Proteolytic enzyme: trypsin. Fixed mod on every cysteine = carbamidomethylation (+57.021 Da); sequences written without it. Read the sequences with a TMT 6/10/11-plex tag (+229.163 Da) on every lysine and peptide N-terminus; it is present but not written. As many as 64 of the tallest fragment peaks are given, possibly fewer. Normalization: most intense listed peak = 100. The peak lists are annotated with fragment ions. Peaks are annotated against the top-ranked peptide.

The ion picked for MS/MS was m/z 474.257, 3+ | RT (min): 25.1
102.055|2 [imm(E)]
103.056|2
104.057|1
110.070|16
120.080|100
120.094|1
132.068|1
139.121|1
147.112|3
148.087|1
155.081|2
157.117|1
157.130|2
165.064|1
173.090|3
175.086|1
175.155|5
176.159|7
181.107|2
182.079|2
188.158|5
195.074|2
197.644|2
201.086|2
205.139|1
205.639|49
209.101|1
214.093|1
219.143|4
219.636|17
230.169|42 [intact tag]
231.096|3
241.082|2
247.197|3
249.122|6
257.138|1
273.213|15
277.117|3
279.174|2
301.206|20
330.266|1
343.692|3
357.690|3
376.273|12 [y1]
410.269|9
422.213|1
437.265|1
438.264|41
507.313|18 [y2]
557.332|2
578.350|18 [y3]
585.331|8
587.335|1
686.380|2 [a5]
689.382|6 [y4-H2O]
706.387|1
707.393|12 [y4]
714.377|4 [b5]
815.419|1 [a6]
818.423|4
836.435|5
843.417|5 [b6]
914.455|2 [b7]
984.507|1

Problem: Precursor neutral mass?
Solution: 1419.749 Da. Working: subtract the proton mass 1.00728 from the m/z, then multiply by 3.

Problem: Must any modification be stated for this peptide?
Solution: None.

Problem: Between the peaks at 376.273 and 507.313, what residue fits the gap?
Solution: Between the peaks lies a gap of 131.040, matching methionine (M), for which the residue mass is 131.040.

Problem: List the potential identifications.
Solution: {"NPAMAEAMK": "fairly confident, 95%"}